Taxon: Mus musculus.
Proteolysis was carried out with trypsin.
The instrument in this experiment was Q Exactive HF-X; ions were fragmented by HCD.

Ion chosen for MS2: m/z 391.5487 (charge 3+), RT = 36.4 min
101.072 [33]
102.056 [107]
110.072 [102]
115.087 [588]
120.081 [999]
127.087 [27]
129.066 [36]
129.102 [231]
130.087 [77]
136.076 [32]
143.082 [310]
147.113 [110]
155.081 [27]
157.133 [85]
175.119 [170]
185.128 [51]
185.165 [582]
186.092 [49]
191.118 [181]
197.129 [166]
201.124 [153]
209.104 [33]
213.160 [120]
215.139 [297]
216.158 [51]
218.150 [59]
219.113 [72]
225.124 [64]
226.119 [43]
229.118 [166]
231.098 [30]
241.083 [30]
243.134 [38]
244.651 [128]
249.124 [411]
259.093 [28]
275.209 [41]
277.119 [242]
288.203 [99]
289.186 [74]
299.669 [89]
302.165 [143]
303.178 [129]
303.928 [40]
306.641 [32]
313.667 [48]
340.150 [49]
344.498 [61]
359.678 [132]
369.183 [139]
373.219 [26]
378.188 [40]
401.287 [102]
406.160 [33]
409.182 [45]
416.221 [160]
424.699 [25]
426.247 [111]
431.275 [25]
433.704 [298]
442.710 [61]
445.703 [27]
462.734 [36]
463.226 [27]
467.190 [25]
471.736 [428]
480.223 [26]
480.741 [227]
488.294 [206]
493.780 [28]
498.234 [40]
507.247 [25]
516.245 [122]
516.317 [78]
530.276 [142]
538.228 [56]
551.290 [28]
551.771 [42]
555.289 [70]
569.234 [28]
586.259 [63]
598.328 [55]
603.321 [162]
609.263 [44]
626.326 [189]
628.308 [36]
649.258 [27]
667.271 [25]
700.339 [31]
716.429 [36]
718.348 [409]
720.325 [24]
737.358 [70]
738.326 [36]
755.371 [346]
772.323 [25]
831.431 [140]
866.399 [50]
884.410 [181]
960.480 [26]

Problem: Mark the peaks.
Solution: y1 +R (175.119), y2 +Q (303.178), y3 +K (431.275), y4 +G (488.294), y4^2 (244.651), y5 +N[Deamidated] (603.321), y5^2 (302.165), y6 +D (718.348), y6^2 (359.678), y7 +I (831.431), y7^2 (416.221), y8 +E (960.480), y8^2 (480.741), y9^2 +V (530.276), b2 +LV (213.160), y6-H2O (700.339), y8-H2O^2 (471.736), a2 (185.165), imm. Q (101.072), imm. E (102.056)

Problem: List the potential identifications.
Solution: LVEIDN[Deamidated]GKQR [secure]

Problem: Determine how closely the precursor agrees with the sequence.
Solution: Since the calculated m/z is 391.5472, the error works out to +3.9 ppm.

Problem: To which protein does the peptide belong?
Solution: Prelamin-A/C (Lmna, P48678), residues 226 to 235.